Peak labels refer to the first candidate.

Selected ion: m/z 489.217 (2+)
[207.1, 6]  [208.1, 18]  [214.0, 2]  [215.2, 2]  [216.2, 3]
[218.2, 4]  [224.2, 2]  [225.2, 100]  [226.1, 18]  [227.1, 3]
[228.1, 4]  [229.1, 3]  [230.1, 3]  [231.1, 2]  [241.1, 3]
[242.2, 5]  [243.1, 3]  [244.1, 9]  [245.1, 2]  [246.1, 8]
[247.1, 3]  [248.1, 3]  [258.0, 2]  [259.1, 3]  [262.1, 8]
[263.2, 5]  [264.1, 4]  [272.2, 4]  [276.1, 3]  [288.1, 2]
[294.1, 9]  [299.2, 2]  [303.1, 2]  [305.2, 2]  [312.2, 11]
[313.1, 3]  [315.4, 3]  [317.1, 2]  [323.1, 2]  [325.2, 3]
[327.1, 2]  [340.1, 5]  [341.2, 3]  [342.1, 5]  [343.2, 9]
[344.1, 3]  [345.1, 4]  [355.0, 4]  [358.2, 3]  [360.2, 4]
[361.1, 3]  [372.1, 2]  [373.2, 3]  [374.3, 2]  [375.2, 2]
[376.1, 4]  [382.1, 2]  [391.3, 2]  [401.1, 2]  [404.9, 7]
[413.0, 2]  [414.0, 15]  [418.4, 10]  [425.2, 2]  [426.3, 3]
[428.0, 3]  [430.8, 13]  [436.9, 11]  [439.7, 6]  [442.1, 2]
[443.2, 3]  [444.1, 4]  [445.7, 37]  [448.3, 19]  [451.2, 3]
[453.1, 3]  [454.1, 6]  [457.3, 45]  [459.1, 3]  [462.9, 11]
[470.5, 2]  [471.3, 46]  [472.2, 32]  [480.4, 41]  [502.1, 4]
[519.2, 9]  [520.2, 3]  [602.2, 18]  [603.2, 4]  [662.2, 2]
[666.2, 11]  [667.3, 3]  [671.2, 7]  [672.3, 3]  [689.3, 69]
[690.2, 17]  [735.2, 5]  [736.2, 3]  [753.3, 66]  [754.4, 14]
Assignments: y3 +GWR (418.4); y4 +T (519.2); y5 +M(+15.99) (666.2); y6 +S (753.3); y7^2 +H (445.7); b2 +SH (225.2); b3 +S (312.2); b4 +M(+15.99) (459.1); y2-18 (343.2); b2-18 (207.1); b2-17 (208.1); b3-18 (294.1); precursor-18^2 (480.4); y4+i (520.2); y5+i (667.3); y6+i (754.4)
Peptide: SHSM(+15.99)TGWR, very high, 99%
Monoisotopic mass: 976.4185 Da
Bond coverage: 5 of 7
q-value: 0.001
Precursor neutral mass: 976.419 Da
Residues the ladder does not order: G6-R8

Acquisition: Species sampled: Bacillus subtilis subsp. subtilis NCIB 3610 = ATCC 6051 = DSM 10. Sample details: strain: NCIB 3610; material: pellicle biofilm cells; time: 28 h. Digestion was done with trypsin. Precursor fragmentation: HCD. Fragment tolerance: 0.5 m/z.